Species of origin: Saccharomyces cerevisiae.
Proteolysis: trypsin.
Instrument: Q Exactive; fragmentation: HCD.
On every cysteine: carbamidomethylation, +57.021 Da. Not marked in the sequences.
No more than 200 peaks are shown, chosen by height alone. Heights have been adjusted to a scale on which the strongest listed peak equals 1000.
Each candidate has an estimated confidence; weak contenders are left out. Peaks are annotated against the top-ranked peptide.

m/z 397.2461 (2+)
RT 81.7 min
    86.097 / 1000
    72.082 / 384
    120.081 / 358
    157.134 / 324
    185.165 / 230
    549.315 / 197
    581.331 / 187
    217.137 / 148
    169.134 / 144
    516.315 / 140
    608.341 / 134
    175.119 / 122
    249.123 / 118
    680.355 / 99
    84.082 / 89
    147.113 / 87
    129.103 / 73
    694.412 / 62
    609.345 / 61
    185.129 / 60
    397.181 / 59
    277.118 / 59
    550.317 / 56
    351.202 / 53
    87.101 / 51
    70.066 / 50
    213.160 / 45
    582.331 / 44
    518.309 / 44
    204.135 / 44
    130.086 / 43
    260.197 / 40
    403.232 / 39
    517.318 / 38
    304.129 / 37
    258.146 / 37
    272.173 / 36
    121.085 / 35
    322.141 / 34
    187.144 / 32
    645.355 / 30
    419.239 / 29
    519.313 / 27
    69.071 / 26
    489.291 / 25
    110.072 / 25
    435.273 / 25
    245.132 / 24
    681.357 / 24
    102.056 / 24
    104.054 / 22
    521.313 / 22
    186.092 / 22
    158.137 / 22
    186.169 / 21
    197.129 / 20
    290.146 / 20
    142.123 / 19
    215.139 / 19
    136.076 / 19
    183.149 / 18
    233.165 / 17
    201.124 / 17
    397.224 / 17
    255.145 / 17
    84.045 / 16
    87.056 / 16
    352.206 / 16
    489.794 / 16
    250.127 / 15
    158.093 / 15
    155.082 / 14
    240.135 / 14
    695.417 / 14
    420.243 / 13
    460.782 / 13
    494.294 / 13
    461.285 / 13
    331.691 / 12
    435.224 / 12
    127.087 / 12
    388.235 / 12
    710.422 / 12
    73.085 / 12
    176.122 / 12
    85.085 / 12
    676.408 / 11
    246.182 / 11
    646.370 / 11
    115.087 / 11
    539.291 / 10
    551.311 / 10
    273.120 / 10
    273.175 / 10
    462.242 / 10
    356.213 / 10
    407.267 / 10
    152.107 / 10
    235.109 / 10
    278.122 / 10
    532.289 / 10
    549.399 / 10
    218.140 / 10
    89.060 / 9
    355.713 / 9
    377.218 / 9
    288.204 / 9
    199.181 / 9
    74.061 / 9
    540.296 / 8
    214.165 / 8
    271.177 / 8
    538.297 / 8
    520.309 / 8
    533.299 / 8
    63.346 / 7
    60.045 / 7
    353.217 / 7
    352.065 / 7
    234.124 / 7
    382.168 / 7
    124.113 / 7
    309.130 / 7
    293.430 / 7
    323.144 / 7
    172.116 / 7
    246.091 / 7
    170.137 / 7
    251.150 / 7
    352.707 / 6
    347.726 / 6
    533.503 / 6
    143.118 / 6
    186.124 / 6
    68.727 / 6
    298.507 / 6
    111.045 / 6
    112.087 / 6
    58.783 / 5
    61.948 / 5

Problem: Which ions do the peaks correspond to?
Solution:
147.11  y1+
260.20  y2+
407.27  y3+
494.29  y4+
581.33  y5+
694.41  y6+
213.16  b2+
129.10  y1-H2O+
130.09  y1-NH3+
676.41  y6-H2O+
185.17  a2+
388.24  precursor-H2O++
201.12  int. LS
235.11  int. SF
304.13  int. SSF-H2O
322.14  int. SSF
435.22  int. LSSF
60.05  immonium S
72.08  immonium V
84.08  immonium K-NH3
86.10  immonium L/I
120.08  immonium F
73.09  immonium V isotope
85.09  immonium K-NH3 isotope
87.10  immonium L/I isotope
121.09  immonium F isotope
186.17  a2+ isotope
214.17  b2+ isotope
323.14  int. SSF isotope
582.33  y5+ isotope
695.42  y6+ isotope

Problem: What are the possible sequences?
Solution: {"VLSSFLK": "very strong"}

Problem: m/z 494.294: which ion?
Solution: It is y4+ at m/z 494.294: the last 4 residues (SFLK), charge 1+.

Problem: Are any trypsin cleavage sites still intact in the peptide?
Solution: No missed sites.